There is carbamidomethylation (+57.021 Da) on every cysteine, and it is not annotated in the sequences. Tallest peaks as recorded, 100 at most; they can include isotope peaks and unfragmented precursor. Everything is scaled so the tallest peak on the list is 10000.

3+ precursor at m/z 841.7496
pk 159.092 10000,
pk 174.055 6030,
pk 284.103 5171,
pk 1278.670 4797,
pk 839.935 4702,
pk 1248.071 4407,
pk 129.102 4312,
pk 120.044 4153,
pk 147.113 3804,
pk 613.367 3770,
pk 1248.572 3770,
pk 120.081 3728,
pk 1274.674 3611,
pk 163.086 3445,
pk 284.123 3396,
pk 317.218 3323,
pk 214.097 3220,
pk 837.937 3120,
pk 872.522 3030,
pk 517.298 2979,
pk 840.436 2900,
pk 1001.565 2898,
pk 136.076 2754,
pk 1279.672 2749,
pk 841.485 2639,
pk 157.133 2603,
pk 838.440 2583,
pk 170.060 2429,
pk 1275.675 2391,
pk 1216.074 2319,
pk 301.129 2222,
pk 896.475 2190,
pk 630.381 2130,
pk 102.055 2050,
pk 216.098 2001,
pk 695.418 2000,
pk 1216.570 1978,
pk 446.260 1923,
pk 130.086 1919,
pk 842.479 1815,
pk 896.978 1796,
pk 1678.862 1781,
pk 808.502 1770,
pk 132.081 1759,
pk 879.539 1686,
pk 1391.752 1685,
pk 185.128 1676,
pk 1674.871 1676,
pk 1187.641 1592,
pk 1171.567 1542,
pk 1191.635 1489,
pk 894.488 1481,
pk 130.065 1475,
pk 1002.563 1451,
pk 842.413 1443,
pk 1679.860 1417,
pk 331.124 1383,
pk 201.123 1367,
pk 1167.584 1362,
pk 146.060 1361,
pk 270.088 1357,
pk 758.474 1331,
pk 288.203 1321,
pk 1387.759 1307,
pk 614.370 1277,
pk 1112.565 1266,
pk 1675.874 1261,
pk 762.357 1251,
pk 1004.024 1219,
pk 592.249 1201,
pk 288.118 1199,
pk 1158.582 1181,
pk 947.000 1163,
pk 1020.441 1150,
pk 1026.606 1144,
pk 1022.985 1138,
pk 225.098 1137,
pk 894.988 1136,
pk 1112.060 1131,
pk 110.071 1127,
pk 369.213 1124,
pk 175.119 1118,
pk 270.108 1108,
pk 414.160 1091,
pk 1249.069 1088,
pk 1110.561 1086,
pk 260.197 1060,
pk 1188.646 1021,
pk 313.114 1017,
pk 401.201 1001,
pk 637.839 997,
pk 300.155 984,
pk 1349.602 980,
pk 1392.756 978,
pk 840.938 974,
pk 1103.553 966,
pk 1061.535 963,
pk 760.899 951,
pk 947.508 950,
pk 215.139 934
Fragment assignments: 147.113 [y(1)], 260.197 [y(2)], 317.218 [y(3)], 446.260 [y(4)], 517.298 [y(5)], 630.381 [y(6)], 758.474 [y(7)], 872.522 [y(8)], 1001.565 [y(9)], 1191.635 [y(10)], 1278.670 [y(11)], 1391.752 [y(12)], 760.899 [y(13)(2+)], 1678.862 [y(15)], 839.935 [y(15)(2+)], 896.475 [y(16)(2+)], 947.000 [y(17)(2+)], 1004.024 [y(18)(2+)], 1061.535 [y(19)(2+)], 1112.060 [y(20)(2+)], 301.129 [b(2)], 129.102 [y(1)-18], 130.086 [y(1)-17], 1103.553 [y(20)-17(2+)], 284.103 [b(2)-17], 270.108 [internal GTE-18], 288.118 [internal GTE], 300.155 [internal EGL], 313.114 [internal NTD-18], 331.124 [internal NTD], 401.201 [internal LGTE], 102.055 [imm. E], 159.092 [imm. W], 840.436 [y(15)(2+) M+1], 840.938 [y(15)(2+) M+2], 896.978 [y(16)(2+) M+1], 947.508 [y(17)(2+) M+1], 1002.563 [y(9) M+1], 1112.565 [y(20)(2+) M+1], 1279.672 [y(11) M+1], 1392.756 [y(12) M+1], 1679.860 [y(15) M+1]
Assignment: WNTDNTLGTEISW[Trp->Kynurenin]ENKLAEGLK (prob. 0.85)
Calculated monoisotopic mass: 2522.2289 Da; Error: -0.8 ppm; Backbone bonds with an ion: 19 of 21; Protein match: Non-selective voltage-gated ion channel VDAC3 (VDAC3, Q9Y277); Order taken from the database: W1-N2, G8-T9

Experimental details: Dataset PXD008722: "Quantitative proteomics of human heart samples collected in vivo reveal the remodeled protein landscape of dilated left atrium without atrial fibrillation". The sample derives from Homo sapiens. The sample: material: right atrium biopsy; clinical group: mitral valve regurgitation; fraction: 10. Proteolytic enzyme: trypsin. Acquisition: HCD on Q Exactive.